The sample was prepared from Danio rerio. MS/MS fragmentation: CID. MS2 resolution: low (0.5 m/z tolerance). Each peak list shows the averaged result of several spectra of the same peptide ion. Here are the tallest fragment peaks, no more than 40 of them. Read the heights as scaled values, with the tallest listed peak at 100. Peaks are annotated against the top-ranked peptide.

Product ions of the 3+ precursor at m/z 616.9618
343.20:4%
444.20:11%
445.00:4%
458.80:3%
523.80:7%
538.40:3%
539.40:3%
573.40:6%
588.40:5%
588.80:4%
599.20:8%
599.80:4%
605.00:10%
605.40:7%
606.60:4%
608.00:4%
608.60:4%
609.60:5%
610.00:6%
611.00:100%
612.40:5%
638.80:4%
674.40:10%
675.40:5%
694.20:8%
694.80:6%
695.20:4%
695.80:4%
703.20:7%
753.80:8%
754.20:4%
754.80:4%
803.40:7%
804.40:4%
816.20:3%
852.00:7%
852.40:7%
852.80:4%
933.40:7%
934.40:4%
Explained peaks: 343.20 -> y3 +PVK | 444.20 -> y4 +T | 573.40 -> y5 +E | 674.40 -> y6 +T | 803.40 -> y7 +E | 933.40 -> b9 | 638.80 -> b12^2+ +IET | 753.80 -> b14^2+ +ET | 852.00 -> b16^2+ +PV | 694.20 -> b13-H2O^2+ | 611.00 -> p-H2O^3+ | 675.40 -> y6 13C | 934.40 -> b9 13C
Shortlist:
#1 LSSENADSEIETETPVK 90%
Elemental formula: C76H125N19O34
Calculated monoisotopic mass: 1847.8636 Da
Backbone bonds with an ion: 7 of 16
Order taken from the database: L1-E9, P15-V16